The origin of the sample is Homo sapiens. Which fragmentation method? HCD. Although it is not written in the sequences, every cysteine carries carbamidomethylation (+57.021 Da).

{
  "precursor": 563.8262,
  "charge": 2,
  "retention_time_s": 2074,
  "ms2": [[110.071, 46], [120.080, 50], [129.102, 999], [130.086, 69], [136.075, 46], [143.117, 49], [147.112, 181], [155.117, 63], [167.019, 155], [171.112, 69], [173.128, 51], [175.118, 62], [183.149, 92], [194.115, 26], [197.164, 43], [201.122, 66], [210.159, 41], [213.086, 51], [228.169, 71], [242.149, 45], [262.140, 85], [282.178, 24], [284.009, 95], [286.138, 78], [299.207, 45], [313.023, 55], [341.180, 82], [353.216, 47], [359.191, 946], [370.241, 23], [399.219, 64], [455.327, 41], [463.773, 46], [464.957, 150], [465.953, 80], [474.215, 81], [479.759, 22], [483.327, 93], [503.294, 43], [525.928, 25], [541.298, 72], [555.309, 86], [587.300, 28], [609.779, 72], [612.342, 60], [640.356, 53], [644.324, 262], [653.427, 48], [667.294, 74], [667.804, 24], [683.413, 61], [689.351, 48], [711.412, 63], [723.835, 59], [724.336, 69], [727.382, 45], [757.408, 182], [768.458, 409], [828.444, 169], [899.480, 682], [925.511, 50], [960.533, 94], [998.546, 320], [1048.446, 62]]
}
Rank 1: KVAALGLDPDK
Probability: 99%
Competing matches: none
Chemical formula: C50H87N13O16 | Precursor mass error: -1.4 ppm | Explained intensity: 71% | Bond coverage: 10 of 10 | From protein: Diphthine--ammonia ligase (DPH6, Q7L8W6) | Organism: Homo sapiens | Residues whose order the peaks leave open: none
Labelled peaks: 129.102: y1-H2O, 130.086: y1-NH3, 143.117: int VA-CO, 147.112: y1, 171.112: int VA, 210.159: b2-H2O, 213.086: int DP, 228.169: b2, 242.149: int VAA, 262.140: y2, 282.178: b3-NH3, 286.138: int GLD, 299.207: b3, 341.180: y3-H2O, 353.216: b4-NH3, 359.191: y3, 370.241: b4, 399.219: int LGLD, 474.215: y4, 483.327: b5, 555.309: parent-NH3(2+), 587.300: y5, 644.324: y6, 653.427: b7, 757.408: y7, 768.458: b8, 828.444: y8, 899.480: y9, 998.546: y10